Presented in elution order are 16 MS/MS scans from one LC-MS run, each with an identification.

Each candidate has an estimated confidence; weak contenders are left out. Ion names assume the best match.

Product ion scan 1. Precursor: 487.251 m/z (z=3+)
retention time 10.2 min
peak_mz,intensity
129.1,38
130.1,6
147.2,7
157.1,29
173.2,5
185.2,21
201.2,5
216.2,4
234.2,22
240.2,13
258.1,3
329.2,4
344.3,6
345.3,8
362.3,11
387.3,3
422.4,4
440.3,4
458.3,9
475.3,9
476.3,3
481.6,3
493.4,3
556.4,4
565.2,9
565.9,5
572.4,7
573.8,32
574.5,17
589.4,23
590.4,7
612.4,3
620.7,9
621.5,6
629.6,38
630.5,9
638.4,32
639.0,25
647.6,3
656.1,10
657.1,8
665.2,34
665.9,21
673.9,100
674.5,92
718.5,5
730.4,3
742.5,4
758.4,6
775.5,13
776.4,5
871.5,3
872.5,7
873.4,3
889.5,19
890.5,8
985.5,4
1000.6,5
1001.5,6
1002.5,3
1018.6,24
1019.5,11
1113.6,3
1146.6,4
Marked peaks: y1 147.2, y2 234.2, y3 362.3, y4 475.3, y5 589.4, y6 718.5, y7 775.5, y8 889.5, y9 1018.6, y10 1146.6, y10^2 573.8, y11^2 638.4, y12^2 673.9, b2 185.2, b7 742.5, b8 871.5, b9 985.5, b9^2 493.4, y1-H2O 129.1, y2-H2O 216.2, y3-H2O 344.3, y3-NH3 345.3, y4-NH3 458.3, y5-NH3 572.4, y8-NH3 872.5, y9-NH3 1001.5, y11-H2O^2 629.6, a2 157.1, y4 iso1 476.3, y5 iso1 590.4, y7 iso1 776.4, y8-NH3 iso1 873.4, y8 iso1 890.5, y9-NH3 iso1 1002.5, y9 iso1 1019.5
Proposed sequence: IAEKENGENLQSK
How sure: near certain

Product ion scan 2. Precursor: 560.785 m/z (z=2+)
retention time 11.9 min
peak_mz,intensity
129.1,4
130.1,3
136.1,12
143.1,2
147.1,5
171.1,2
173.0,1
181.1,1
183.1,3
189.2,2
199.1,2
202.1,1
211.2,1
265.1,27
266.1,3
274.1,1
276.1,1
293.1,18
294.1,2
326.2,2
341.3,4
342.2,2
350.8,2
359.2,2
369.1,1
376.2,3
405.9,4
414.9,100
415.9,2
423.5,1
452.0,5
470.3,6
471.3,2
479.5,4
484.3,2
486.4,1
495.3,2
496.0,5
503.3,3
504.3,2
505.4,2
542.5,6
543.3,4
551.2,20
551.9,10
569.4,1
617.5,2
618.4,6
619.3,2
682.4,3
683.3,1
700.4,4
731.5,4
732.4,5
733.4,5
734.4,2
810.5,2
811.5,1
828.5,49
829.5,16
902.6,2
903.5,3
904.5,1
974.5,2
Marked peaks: y1 147.1, y6 731.5, y7 828.5, y7^2 414.9, b2 293.1, y1-H2O 129.1, y8-H2O^2 470.3, a2 265.1, y7 iso1 829.5
Proposed sequence: YEPIDRAEK
How sure: near certain

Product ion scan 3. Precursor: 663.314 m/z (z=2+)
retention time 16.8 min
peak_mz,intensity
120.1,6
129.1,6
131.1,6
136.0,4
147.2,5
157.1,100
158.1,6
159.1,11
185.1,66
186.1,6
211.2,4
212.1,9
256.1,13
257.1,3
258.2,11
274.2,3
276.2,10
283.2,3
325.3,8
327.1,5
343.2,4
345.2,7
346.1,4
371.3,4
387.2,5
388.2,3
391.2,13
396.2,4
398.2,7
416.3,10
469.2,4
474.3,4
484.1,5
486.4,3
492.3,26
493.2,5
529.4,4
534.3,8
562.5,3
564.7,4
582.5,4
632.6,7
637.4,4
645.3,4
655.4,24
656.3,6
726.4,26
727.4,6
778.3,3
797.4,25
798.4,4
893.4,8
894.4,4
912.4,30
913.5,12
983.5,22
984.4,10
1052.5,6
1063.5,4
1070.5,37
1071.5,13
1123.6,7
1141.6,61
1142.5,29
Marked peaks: y1 147.2, y2 276.2, y3 391.2, y4 492.3, y5 655.4, y6 726.4, y7 797.4, y8 912.4, y9 983.5, y10 1070.5, y11 1141.6, b2 185.1, b3 256.1, b4 343.2, b6 529.4, y1-H2O 129.1, y2-H2O 258.2, y4-H2O 474.3, y5-H2O 637.4, y10-H2O 1052.5, y11-H2O 1123.6, b4-H2O 325.3, b5-H2O 396.2, a2 157.1, imm(Y) 136.0, y4 iso1 493.2, y5 iso1 656.3, y6 iso1 727.4, y7 iso1 798.4, y8 iso1 913.5, y9 iso1 984.4, y10 iso1 1071.5, y11 iso1 1142.5
Proposed sequence: AIASADAAYTDEK
How sure: near certain

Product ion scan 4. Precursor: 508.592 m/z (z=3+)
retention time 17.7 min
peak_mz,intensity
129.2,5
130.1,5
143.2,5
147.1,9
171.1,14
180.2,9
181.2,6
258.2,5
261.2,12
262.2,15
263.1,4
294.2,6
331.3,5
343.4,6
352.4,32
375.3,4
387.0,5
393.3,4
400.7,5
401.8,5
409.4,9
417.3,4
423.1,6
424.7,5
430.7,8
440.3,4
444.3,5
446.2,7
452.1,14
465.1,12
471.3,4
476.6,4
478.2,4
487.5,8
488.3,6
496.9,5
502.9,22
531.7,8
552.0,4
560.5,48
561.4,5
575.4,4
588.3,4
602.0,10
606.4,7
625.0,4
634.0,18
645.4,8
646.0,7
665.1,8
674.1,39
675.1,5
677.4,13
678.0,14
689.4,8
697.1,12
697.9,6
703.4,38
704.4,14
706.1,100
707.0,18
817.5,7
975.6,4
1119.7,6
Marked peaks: y1 147.1, y2 294.2, y3 393.3, y5 606.4, y6 703.4, y6^2 352.4, y7 817.5, y7^2 409.4, y10^2 531.7, y11 1119.7, y11^2 560.5, y12^2 634.0, y13^2 677.4, y13^3 452.1, y14^2 706.1, b2 171.1, b3 258.2, y3-H2O 375.3, y14-H2O^2 697.1, a2 143.2, p-H2O^3 502.9, y6 iso1 704.4
Proposed sequence: IGSM(+15.99)GSGTNPGRVFK
How sure: near certain

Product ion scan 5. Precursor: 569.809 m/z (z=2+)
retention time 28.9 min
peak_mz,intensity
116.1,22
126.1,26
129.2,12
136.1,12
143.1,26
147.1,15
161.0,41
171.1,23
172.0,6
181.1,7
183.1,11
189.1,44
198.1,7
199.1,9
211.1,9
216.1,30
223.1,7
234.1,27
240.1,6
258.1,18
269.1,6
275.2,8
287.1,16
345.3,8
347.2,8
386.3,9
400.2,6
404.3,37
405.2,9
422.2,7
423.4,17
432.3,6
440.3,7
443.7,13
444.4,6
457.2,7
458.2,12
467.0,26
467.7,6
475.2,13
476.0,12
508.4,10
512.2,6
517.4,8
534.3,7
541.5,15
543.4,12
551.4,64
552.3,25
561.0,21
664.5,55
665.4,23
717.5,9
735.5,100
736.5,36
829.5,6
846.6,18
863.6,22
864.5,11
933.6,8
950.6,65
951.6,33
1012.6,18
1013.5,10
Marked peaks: y1 147.1, y2 234.1, y3 347.2, y4 404.3, y5 551.4, y6 664.5, y7 735.5, y8 863.6, y8^2 432.3, y9 950.6, b2 189.1, b5 475.2, y1-H2O 129.2, y5-NH3 534.3, y8-NH3 846.6, b2-H2O 171.1, b3-H2O 258.1, b5-H2O 457.2, b5-NH3 458.2, a2 161.0, y4-H2O or b4-H2O 386.3, p-H2O^2 561.0, y4 iso1 405.2, y5 iso1 552.3, y6 iso1 665.4, y7 iso1 736.5, y8 iso1 864.5, y9 iso1 951.6
Proposed sequence: STSQAIFGLSK
How sure: near certain

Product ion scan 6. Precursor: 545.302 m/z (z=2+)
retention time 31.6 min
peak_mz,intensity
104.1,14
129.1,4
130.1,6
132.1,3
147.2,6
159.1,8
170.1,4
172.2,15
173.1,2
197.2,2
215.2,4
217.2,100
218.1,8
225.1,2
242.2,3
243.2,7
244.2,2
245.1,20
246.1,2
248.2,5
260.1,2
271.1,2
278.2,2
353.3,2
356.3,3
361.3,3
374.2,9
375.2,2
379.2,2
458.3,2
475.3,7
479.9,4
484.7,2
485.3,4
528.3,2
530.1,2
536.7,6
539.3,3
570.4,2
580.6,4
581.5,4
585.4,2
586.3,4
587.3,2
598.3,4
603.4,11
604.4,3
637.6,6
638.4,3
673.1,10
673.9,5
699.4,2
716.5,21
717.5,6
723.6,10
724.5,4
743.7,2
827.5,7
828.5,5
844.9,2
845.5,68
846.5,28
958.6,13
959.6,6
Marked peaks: y1 147.2, y2 248.2, y3 361.3, y4 475.3, y5 603.4, y6 716.5, y7 845.5, y8 958.6, y8^2 479.9, b2 245.1, b3 374.2, y1-H2O 129.1, y1-NH3 130.1, y5-H2O 585.4, y5-NH3 586.3, y7-H2O 827.5, b3-H2O 356.3, b5-NH3 598.3, a2 217.2, b3 iso1 375.2, y5 iso1 604.4, y6 iso1 717.5, y7 iso1 846.5, y8 iso1 959.6
Proposed sequence: MIEIQNLTK
How sure: near certain

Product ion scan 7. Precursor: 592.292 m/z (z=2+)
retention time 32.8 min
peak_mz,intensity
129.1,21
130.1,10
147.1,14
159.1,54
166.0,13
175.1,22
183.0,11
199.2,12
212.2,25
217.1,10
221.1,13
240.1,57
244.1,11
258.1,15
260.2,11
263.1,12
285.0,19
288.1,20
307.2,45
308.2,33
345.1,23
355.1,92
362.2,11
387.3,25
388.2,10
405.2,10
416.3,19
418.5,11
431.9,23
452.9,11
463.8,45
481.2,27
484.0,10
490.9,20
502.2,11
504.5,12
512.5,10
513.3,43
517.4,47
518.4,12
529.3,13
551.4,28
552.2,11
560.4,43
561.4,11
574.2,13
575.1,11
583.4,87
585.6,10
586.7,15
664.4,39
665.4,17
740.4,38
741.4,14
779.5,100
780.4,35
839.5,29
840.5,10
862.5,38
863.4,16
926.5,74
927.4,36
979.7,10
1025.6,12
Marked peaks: y1 175.1, y2 288.1, y3 416.3, y4 517.4, y5 664.4, y6 779.5, y7 926.5, y7^2 463.8, y8 1025.6, y8^2 513.3, b2 159.1, b3 258.1, b4 405.2, b3-H2O 240.1, b5-H2O 502.2, p-H2O^2 583.4, y4 iso1 518.4, y5 iso1 665.4, y6 iso1 780.4, y7 iso1 927.4
Proposed sequence: GTVM(+15.99)DFTQLR
How sure: near certain

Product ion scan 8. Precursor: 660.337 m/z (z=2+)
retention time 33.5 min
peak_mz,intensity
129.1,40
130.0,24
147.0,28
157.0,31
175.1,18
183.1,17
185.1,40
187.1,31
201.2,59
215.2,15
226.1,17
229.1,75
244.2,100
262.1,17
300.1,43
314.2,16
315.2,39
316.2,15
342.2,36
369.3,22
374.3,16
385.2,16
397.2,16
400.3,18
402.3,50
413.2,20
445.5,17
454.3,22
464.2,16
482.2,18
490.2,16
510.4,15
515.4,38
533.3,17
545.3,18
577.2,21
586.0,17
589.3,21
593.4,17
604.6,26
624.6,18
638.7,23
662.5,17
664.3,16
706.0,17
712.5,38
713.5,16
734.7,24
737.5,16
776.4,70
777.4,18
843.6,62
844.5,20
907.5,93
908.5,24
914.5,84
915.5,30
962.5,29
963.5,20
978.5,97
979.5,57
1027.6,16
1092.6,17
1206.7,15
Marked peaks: y1 147.0, y2 244.2, y3 315.2, y4 402.3, y5 515.4, y6 662.5, y7 776.4, y8 907.5, y8^2 454.3, y9 978.5, y11 1206.7, b2 229.1, b3 342.2, b4 413.2, y1-H2O 129.1, y2-H2O 226.1, a2 201.2, a3 314.2, y4-NH3 or a4 385.2, y7 iso1 777.4, y8 iso1 908.5, y9 iso1 979.5
Proposed sequence: LDIAMNM(+15.99)ISAPK
How sure: near certain

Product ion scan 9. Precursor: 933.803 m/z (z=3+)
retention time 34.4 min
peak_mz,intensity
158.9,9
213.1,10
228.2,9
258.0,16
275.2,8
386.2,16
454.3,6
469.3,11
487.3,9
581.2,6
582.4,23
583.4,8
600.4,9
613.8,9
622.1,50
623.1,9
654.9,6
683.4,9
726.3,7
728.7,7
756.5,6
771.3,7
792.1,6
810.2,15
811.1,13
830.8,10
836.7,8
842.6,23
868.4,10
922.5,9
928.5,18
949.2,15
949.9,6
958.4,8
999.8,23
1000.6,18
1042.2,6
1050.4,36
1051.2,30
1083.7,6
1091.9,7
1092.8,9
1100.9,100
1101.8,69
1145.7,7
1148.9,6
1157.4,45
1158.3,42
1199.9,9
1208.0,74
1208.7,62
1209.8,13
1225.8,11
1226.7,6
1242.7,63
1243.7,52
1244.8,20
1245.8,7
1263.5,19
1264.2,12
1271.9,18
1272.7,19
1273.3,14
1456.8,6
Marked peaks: y10 1145.7, y11 1242.7, y11^2 622.1, y14^2 810.2, y16^2 949.2, y17^2 999.8, y18^2 1050.4, y19^2 1100.9, y20^2 1157.4, y21^2 1208.0, y22^2 1271.9, b2 158.9, b3 258.0, b4 386.2, b5 487.3, b6 600.4, b17^2 928.5, b22^2 1199.9, b5-H2O 469.3, b6-H2O 582.4, b7-H2O 683.4, y11 iso1 1243.7
Proposed sequence: TGVQTLTTTYDYNVPNSNNNSLVRK
How sure: near certain

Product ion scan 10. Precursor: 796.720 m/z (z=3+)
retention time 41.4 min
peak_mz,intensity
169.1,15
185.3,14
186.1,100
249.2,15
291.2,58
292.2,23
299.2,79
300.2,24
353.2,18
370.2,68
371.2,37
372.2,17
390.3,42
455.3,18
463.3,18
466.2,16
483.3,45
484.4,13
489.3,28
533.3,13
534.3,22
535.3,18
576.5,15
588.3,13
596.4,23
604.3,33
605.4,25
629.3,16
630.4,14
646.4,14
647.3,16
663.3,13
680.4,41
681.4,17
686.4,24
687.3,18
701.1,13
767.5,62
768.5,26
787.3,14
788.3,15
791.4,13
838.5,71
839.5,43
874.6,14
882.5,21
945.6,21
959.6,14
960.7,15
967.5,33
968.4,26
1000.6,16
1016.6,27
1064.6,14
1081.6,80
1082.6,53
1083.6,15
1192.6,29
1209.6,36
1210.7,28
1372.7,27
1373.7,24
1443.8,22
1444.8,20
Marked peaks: y3 291.2, y4 390.3, y5 489.3, y6 604.3, y7 767.5, y8 838.5, y9 967.5, y10 1081.6, y11 1209.6, y12 1372.7, y13 1443.8, b2 186.1, b3 299.2, b4 370.2, b5 483.3, b6 646.4, b8 874.6, b9 945.6, b10 1016.6, y10-NH3 1064.6, y11-NH3 1192.6, y11-H2O^2 596.4, b2-NH3 169.1, b4-NH3 353.2, b5-NH3 466.2, b6-NH3 629.3, a5 455.3, b5 iso1 484.4, y7 iso1 768.5, y8 iso1 839.5, y9 iso1 968.4, y10 iso1 1082.6, y11 iso1 1210.7, y12 iso1 1373.7, y13 iso1 1444.8
Proposed sequence: ANIAIYNNAAYQNEAYDVVGSK
How sure: near certain

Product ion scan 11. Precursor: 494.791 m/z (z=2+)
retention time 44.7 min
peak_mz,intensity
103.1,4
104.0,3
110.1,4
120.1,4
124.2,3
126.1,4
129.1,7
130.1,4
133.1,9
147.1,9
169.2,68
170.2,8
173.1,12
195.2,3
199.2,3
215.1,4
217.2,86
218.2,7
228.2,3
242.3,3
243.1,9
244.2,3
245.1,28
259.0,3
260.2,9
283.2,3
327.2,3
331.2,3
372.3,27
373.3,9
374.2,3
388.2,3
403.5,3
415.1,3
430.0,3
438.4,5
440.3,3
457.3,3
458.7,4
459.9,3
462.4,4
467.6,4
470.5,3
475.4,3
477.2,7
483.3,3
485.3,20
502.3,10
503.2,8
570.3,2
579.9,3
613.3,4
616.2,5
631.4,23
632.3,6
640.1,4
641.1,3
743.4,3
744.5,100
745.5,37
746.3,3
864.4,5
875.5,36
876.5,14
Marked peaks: y1 147.1, y2 260.2, y3 373.3, y4 502.3, y5 631.4, y6 744.5, y7 875.5, b2 245.1, b5 616.2, y1-H2O 129.1, y4-NH3 485.3, y5-H2O 613.3, a2 217.2, y3 iso1 374.2, y5 iso1 632.3, y6 iso1 745.5, y7 iso1 876.5
Proposed sequence: LMIEEILK
How sure: near certain

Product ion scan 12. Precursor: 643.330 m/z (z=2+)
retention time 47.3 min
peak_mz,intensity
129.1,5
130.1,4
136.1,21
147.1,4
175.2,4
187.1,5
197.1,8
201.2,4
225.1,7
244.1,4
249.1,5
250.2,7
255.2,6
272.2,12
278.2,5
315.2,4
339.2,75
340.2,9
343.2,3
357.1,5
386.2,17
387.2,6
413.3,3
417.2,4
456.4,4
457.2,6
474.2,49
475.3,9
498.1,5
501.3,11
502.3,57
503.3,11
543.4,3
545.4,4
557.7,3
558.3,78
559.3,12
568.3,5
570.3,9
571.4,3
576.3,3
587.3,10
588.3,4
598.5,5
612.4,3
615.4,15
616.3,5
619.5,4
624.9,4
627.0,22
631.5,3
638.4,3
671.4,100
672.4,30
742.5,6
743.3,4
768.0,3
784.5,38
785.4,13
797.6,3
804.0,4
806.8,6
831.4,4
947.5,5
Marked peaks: y1 175.2, y2 272.2, y3 386.2, y4 501.3, y5 558.3, y6 671.4, y7 784.5, y8 947.5, b2 225.1, b3 339.2, b4 502.3, b5 615.4, y2-NH3 255.2, a2 197.1, y8^2 or a4 474.2, imm(Y) 136.1, y3 iso1 387.2, b4 iso1 503.3, y5 iso1 559.3, b5 iso1 616.3, y6 iso1 672.4
Proposed sequence: (-17.03)-QINYILGDNPR
How sure: near certain

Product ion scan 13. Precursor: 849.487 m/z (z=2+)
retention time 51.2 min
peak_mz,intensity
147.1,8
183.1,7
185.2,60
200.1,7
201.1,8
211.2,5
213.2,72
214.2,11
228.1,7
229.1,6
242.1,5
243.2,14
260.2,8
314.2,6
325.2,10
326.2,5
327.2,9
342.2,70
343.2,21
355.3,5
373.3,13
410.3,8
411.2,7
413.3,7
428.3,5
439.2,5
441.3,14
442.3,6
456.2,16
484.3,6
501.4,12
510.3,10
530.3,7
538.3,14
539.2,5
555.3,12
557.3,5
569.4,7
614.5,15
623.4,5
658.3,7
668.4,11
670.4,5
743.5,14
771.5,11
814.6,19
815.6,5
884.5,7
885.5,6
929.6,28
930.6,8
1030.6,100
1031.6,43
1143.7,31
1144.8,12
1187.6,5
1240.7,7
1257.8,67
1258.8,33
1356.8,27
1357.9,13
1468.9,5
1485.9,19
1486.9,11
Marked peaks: y1 147.1, y2 260.2, y3 373.3, y4 501.4, y5 614.5, y6 743.5, y7 814.6, y8 929.6, y9 1030.6, y10 1143.7, y11 1257.8, y12 1356.8, y13 1485.9, b2 213.2, b3 342.2, b4 441.3, b5 555.3, b6 668.4, b8 884.5, y2-NH3 243.2, y3-H2O 355.3, y4-NH3 484.3, y11-NH3 1240.7, y13-NH3 1468.9, b3-NH3 325.2, b5-NH3 538.3, a2 185.2, a3 314.2, a4 413.3, b5-NH3 iso1 539.2, y7 iso1 815.6, y8 iso1 930.6, y9 iso1 1031.6, y10 iso1 1144.8, y11 iso1 1258.8, y12 iso1 1357.9, y13 iso1 1486.9
Proposed sequence: VLEVNITDAELQLLK
How sure: near certain

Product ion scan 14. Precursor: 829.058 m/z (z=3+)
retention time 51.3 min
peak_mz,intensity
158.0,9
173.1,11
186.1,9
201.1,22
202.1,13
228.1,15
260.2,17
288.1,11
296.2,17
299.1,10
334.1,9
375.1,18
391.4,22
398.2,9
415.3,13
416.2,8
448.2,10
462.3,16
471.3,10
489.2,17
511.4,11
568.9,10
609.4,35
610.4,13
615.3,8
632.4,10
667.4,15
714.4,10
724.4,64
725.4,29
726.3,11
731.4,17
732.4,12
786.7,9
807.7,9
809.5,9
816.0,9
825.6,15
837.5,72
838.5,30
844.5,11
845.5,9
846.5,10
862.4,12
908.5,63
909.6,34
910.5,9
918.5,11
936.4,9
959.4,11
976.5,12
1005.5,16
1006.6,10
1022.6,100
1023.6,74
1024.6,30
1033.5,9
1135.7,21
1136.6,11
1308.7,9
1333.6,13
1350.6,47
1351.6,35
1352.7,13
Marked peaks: y2 260.2, y3 391.4, y4 462.3, y5 609.4, y6 724.4, y7 837.5, y8 908.5, y9 1022.6, y10 1135.7, b2 201.1, b4 415.3, b7 731.4, b8 862.4, b9 976.5, b13 1350.6, y9-NH3 1005.5, b3-H2O 296.2, b5-H2O 511.4, b7-NH3 714.4, b8-H2O 844.5, b9-NH3 959.4, b16-H2O^2 816.0, y5 iso1 610.4, y6 iso1 725.4, y7 iso1 838.5, y8 iso1 909.6, y9-NH3 iso1 1006.6, y9 iso1 1023.6, y10 iso1 1136.6, b13 iso1 1351.6
Proposed sequence: ISLTNSDMNSDGDINALDFAMLK
How sure: near certain

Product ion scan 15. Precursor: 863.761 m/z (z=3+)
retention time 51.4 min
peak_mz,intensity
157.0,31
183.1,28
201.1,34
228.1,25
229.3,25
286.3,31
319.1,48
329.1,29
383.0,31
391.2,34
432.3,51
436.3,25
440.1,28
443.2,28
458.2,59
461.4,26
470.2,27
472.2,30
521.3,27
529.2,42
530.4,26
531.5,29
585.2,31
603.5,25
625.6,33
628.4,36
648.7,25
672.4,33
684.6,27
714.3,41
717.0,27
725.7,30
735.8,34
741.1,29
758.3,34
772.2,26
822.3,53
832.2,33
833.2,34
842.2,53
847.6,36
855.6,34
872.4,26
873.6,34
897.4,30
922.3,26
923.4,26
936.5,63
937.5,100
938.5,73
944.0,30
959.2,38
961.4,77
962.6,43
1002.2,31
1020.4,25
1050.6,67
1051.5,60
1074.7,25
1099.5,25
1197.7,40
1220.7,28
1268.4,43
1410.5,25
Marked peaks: y3 319.1, y4 432.3, y5 531.5, y8 822.3, y9 937.5, y10 1050.6, y12 1220.7, b5 472.2, b6 585.2, b7 672.4, b13^2 628.4, b15^2 714.3, b10-H2O 897.4, y9 iso1 938.5
Proposed sequence: AIDDGISAGDILNNGLLDGM(+15.99)SVIGDK
How sure: very likely

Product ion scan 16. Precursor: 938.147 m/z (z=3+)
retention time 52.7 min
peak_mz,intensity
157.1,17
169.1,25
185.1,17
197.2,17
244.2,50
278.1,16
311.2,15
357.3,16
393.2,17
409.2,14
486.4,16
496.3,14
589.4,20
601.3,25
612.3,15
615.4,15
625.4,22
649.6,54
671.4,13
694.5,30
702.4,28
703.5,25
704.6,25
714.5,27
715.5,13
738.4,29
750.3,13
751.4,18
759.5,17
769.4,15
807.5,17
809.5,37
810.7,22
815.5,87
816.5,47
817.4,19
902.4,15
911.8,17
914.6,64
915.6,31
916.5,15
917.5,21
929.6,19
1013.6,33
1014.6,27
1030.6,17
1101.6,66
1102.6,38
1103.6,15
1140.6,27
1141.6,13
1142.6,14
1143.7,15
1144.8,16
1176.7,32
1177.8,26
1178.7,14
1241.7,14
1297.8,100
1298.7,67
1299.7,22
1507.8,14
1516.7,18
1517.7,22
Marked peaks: y2 244.2, y3 357.3, y4 486.4, y5 601.3, y6 714.5, y8 914.6, y9 1013.6, y10 1176.7, b2 278.1, b3 393.2, b5 589.4, b6 702.4, b8 929.6, b9 1030.6, b10 1143.7, b13 1507.8, y7 or b7 815.5, y6 iso1 715.5, y8 iso1 915.6, y9 iso1 1014.6, y10 iso1 1177.8
Proposed sequence: YNDPVLLNTIYNSEYVVTLDELPK
How sure: near certain

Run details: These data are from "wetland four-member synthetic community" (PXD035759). Sample conditions: organism: Ruminiclostridium cellulolyticum + Desulfovibrio vulgaris + Methanospirillum hungatei + Methanosaeta concilii; strain: H10 + Hildenborough + JF-1 + GP6; material: cells (quad-culture cell pellet); medium: modified VM medium with 10 g/L cellulose. Digest: trypsin. Instrument: LTQ Orbitrap Elite (fragmentation by HCD). Fragment tolerance: 0.5 m/z.